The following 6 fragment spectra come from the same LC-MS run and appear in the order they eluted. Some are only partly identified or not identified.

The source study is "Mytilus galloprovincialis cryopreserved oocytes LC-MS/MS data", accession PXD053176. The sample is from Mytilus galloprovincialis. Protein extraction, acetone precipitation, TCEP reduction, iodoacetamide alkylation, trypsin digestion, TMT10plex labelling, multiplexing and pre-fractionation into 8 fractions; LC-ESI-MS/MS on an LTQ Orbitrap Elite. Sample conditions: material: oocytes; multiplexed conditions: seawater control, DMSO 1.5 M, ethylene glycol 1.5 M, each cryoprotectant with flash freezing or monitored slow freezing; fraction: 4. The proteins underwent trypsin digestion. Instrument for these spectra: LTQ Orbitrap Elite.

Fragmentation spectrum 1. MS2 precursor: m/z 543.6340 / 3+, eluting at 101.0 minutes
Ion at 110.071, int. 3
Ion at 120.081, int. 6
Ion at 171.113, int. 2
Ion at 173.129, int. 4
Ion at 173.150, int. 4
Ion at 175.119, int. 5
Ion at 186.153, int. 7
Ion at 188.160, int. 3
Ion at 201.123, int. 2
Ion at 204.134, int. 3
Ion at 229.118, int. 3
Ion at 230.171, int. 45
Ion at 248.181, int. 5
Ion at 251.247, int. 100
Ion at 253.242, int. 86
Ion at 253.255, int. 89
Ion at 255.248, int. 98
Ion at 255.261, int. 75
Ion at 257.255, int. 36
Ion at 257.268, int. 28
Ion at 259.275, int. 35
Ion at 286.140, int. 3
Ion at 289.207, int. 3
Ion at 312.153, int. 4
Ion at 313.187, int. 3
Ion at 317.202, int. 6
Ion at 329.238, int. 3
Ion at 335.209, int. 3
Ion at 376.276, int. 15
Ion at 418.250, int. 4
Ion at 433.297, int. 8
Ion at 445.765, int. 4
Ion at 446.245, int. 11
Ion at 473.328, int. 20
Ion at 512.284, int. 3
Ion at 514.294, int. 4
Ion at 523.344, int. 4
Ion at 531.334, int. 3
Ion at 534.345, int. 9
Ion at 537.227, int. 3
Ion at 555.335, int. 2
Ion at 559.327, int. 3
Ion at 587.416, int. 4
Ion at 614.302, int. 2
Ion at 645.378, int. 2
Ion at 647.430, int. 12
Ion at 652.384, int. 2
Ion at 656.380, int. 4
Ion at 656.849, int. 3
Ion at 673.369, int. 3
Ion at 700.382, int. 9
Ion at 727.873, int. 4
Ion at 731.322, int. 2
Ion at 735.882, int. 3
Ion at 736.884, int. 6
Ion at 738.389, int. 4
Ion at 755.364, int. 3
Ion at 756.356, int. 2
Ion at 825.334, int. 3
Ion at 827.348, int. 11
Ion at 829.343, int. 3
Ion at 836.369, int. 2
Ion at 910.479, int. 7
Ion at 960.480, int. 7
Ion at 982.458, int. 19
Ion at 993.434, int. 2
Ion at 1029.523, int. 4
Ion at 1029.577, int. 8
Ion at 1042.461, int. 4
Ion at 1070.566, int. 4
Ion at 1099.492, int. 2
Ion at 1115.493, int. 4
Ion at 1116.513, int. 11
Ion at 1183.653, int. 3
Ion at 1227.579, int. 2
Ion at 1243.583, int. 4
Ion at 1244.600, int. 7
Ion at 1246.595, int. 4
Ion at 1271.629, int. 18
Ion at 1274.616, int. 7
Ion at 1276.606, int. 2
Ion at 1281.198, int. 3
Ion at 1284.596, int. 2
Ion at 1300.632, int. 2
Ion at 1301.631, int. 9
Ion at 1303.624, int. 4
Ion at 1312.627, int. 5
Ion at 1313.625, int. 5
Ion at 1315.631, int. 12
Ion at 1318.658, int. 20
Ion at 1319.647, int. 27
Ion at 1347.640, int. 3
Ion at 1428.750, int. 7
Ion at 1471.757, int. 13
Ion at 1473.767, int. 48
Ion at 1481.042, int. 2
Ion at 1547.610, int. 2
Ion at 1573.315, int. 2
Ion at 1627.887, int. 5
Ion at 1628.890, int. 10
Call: [TMT6plex]-SELNTADITGK[TMT6plex] and a sodium ion in place of a proton (+21.982 Da), position not fixed by the fragments, probability 0.40
Labelled peaks: 230.171: intact tag; 982.458: b7; 376.276: y1; 647.430: y4; 446.245: b2; 1628.890: precursor; 534.345: y3; 433.297: y2; 317.202: b1; 1070.566: y8; 418.250: a2; 1183.653: y9; 559.327: b3; 289.207: a1; 656.849: y10²⁺; 673.369: b4; 531.334: a3; 645.378: a4

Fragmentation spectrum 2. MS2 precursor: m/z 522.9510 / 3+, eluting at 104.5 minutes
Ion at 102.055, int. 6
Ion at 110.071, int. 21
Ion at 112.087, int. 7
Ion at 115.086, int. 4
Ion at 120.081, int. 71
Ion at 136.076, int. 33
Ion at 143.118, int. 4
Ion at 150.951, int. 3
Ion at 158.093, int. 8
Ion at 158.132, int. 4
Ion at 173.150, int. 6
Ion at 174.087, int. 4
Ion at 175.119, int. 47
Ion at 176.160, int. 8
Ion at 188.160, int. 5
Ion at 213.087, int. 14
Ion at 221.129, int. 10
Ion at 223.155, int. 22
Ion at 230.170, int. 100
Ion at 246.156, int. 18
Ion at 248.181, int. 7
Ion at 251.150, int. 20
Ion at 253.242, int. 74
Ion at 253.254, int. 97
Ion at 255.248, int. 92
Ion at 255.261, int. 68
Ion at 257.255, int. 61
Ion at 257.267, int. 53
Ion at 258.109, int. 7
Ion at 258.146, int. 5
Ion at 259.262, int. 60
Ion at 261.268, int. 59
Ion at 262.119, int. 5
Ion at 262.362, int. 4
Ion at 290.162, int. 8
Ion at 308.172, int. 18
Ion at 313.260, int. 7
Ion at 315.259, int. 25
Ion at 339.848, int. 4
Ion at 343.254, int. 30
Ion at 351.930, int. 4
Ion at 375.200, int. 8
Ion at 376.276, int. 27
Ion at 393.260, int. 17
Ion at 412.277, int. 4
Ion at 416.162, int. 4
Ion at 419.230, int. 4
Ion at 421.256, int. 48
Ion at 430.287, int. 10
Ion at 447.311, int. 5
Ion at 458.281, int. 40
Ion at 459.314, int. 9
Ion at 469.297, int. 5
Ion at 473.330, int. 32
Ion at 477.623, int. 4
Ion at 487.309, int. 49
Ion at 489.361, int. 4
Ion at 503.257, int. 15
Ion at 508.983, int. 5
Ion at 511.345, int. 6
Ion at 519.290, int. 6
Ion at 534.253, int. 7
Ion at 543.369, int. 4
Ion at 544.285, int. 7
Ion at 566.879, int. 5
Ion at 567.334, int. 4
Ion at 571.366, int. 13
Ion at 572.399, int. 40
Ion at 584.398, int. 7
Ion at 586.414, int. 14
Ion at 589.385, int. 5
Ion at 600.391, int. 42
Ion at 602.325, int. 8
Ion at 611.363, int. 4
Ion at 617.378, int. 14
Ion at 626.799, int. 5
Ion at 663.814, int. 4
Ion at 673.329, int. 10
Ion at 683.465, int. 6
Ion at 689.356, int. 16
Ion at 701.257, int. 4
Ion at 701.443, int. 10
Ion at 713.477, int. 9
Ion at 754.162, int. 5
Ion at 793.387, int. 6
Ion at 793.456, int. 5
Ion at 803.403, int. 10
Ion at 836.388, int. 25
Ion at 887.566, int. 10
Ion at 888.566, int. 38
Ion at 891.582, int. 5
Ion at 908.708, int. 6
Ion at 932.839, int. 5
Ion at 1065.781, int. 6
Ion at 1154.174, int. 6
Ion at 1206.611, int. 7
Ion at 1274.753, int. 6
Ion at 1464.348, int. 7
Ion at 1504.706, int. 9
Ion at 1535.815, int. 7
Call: HLGLPVFNSVQEAR, probability 0.99
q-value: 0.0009
Labelled peaks: 120.081: imm F; 421.256: b4; 175.119: y1; 223.155: a2; 110.071: imm H; 251.150: b2; 308.172: b3; 246.156: y2; 393.260: a4; 689.356: y6; 503.257: y4; 617.378: b6; 803.403: y7; 602.325: y5; 375.200: y3; 290.162: b3-H2O; 158.093: y1-NH3; 112.087: imm R-NH3; 102.055: imm E; 589.385: a6

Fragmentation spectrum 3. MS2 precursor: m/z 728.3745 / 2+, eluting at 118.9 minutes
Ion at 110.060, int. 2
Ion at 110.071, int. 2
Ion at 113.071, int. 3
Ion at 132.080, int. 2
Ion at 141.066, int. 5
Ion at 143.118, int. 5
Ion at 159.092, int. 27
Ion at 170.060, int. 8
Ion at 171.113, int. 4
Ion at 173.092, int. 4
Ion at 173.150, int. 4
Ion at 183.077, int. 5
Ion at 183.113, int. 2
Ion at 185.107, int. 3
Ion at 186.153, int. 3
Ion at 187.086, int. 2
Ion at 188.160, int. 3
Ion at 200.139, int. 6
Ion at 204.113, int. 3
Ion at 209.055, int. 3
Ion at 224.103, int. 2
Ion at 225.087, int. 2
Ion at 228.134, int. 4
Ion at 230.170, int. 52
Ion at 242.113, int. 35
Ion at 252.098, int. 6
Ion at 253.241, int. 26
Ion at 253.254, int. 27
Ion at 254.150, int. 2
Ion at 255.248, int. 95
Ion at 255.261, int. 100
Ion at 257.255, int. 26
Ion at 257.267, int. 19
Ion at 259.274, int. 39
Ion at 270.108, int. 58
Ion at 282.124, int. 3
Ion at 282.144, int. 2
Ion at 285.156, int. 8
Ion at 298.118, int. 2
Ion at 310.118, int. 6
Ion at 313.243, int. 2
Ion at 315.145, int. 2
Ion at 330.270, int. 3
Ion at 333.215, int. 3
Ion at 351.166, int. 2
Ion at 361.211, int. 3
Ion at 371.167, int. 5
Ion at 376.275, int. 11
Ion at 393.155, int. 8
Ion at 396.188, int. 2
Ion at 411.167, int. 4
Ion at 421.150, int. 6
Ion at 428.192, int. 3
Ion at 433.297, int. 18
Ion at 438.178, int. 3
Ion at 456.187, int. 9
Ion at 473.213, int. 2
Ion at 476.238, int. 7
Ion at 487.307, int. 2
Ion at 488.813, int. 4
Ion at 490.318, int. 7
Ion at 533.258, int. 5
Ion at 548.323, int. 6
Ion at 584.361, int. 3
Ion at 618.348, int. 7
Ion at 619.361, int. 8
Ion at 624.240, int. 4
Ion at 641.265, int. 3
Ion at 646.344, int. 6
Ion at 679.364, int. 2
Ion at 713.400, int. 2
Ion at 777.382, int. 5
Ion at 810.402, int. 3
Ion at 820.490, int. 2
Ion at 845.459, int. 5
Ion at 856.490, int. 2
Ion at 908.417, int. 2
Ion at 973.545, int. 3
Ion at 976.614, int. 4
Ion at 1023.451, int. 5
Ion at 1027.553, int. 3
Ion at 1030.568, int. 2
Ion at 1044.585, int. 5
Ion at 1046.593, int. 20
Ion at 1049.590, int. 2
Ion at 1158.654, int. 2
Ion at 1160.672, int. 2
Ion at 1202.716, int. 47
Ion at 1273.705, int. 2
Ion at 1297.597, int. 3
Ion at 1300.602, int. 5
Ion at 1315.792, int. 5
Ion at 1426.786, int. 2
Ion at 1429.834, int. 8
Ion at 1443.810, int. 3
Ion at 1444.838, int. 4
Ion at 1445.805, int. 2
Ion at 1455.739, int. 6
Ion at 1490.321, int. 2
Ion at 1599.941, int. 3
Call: [TMT6plex]-MDGIMMN[Deamidated]GK[TMT6plex], probability 0.90
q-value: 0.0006
Labelled peaks: 230.170: intact tag; 433.297: y2; 376.275: y1; 476.238: b2; 618.348: a4; 1455.739: precursor; 548.323: y3; 646.344: b4; 533.258: b3; 1023.451: b7; 777.382: b5; 810.402: y5; 333.215: a1; 361.211: b1; 679.364: y4; 908.417: b6

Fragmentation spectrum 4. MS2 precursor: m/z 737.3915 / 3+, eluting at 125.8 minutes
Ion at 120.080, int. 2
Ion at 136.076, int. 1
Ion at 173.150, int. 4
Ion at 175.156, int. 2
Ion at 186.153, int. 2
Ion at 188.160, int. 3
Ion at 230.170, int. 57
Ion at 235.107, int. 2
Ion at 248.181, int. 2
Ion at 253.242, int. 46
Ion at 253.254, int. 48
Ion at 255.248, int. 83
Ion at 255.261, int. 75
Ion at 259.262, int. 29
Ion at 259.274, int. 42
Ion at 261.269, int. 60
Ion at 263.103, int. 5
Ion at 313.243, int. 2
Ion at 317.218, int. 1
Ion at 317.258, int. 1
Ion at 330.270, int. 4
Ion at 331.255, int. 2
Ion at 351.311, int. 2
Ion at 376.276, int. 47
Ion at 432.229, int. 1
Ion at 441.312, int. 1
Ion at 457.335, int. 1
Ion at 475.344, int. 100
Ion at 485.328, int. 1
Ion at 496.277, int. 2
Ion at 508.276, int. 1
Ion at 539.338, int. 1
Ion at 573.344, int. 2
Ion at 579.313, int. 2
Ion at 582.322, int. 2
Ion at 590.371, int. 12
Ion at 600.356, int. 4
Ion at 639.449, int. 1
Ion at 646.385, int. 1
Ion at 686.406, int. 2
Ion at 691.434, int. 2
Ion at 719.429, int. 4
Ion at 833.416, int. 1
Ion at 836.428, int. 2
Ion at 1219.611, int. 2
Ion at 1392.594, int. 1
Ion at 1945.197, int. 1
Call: [TMT6plex]-SDSK[TMT6plex]N[Deamidated]GFDVDFYK[TMT6plex], probability 0.70
Labelled peaks: 230.170: intact tag; 376.276: y1; 496.277: b5²⁺; 1219.611: y8; 120.080: imm F; 836.428: b11²⁺; 686.406: y3; 432.229: b2; 136.076: imm Y; 539.338: y2; 508.276: y6²⁺

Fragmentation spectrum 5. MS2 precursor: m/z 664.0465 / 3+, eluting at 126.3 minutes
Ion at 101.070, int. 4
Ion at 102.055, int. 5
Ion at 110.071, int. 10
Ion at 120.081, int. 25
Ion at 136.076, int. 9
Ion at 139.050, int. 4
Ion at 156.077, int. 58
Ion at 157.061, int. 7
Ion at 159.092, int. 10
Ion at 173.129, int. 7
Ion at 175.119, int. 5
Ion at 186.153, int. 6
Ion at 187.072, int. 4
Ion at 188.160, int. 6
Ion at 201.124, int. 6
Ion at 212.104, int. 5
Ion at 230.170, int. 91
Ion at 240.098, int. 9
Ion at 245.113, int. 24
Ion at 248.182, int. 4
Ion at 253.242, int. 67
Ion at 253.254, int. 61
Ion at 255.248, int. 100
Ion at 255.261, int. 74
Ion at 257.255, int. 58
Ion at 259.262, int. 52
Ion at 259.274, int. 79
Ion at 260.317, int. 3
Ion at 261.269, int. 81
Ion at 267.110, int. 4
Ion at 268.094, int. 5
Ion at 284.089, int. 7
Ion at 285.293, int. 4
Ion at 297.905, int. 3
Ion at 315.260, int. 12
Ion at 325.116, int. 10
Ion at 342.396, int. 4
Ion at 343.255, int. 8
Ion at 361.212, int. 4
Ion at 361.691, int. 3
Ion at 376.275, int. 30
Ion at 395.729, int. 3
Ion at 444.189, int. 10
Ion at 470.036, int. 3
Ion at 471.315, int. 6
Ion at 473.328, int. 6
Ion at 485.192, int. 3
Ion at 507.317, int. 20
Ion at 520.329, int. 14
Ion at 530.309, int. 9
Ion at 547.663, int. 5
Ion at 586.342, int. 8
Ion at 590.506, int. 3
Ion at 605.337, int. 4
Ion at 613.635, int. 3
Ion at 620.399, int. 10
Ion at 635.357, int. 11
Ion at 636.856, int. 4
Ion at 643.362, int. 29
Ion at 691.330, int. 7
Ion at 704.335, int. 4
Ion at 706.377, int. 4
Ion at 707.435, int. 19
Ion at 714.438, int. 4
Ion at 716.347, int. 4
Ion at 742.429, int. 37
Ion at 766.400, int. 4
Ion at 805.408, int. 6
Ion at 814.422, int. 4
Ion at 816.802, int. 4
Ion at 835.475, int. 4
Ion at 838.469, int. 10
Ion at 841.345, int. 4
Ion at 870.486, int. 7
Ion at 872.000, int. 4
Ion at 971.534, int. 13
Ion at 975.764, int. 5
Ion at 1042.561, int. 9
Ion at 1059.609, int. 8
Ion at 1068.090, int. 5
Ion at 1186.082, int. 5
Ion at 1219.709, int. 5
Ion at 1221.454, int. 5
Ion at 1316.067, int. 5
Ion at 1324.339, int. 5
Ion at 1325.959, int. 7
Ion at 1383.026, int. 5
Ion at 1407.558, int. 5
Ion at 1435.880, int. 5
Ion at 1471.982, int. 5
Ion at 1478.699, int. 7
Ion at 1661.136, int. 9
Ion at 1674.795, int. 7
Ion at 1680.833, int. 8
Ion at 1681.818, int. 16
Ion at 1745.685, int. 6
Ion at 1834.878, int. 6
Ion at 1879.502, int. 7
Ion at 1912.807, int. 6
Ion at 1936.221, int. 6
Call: [TMT6plex]-IQN[Deamidated]GVQTAISIDGSK[TMT6plex], probability 0.90
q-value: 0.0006
Labelled peaks: 230.170: intact tag; 742.429: b5; 376.275: y1; 643.362: b4; 520.329: y3; 971.534: b7; 315.260: a1; 635.357: y4; 1042.561: b8; 343.255: b1; 586.342: b3; 870.486: b6; 471.315: b2; 101.070: imm Q; 714.438: a5; 835.475: y6

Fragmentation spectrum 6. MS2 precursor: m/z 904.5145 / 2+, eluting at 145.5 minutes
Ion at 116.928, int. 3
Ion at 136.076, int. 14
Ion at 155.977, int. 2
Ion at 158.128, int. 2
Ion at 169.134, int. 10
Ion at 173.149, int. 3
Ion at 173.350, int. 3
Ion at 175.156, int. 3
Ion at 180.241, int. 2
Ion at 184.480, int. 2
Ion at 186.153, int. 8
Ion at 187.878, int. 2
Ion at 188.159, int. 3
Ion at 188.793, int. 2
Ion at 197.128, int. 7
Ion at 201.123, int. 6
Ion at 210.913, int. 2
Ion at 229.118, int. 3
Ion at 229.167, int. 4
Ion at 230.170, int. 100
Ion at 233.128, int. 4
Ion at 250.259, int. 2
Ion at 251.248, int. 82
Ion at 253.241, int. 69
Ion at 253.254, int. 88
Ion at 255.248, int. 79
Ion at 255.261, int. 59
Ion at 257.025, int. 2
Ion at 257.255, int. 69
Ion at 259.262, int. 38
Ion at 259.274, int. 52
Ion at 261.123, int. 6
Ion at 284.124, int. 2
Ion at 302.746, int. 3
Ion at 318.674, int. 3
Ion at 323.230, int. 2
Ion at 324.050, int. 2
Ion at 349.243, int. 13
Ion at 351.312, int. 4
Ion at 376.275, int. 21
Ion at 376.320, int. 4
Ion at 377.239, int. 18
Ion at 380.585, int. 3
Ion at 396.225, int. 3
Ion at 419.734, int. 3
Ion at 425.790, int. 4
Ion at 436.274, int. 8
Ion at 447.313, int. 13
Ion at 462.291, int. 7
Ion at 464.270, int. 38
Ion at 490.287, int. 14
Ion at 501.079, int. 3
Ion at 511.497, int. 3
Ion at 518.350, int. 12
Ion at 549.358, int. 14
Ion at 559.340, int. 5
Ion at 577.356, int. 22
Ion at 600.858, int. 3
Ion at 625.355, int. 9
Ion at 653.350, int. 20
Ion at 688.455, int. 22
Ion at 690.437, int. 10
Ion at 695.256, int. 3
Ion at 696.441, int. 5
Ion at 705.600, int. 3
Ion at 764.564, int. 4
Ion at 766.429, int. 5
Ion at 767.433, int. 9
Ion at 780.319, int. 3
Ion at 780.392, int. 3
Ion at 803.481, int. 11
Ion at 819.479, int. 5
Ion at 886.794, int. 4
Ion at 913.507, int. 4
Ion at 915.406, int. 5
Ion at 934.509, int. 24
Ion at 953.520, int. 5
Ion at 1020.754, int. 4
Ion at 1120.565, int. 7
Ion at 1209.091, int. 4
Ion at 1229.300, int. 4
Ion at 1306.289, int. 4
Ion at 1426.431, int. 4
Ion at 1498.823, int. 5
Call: [TMT6plex]-FSIIEDAN[Deamidated]GIAAK[TMT6plex], probability 0.90
Labelled peaks: 230.170: intact tag; 464.270: b2; 934.509: b6; 688.455: y5; 577.356: b3; 376.275: y1; 377.239: b1; 549.358: a3; 349.243: a1; 447.313: y2; 518.350: y3; 803.481: y6; 690.437: b4; 436.274: a2; 1120.565: b8; 559.340: b3-H2O; 819.479: b5